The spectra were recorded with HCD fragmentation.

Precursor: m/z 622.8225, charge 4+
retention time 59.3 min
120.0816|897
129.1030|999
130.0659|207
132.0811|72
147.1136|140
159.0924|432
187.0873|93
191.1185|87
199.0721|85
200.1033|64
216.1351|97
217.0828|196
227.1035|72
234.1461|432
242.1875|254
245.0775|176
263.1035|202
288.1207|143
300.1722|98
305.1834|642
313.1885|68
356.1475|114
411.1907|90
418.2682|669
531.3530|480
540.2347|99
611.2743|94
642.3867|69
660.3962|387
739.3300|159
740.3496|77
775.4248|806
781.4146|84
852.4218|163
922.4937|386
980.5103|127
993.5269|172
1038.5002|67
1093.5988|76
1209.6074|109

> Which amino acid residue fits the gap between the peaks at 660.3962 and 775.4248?
The gap equals 115.0286 and corresponds to aspartate (D), which has a residue mass of 115.0269.

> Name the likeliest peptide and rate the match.
IKPSPEEAQLWSEAFDELLASK
Estimated confidence: firm, 99%
Other contenders: none close

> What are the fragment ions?
imm F at 120.0816; y1-H2O at 129.1030; y1 at 147.1136; imm W at 159.0924; SE-H2O internal at 199.0721; AQ internal at 200.1033; y2-H2O at 216.1351; SE internal at 217.0828; PE internal at 227.1035; y2 at 234.1461; b2 at 242.1875; DE internal at 245.0775; FD internal at 263.1035; SEA internal at 288.1207; LW internal at 300.1722; y3 at 305.1834; KPS internal at 313.1885; PEE internal at 356.1475; PSPE internal at 411.1907; y4 at 418.2682; y5 at 531.3530; PSPEE internal at 540.2347; PSPEEA internal at 611.2743; y6-H2O at 642.3867; y6 at 660.3962; y7 at 775.4248; b7 at 781.4146; y8 at 922.4937; b9 at 980.5103; y9 at 993.5269; b10 at 1093.5988; y11 at 1209.6074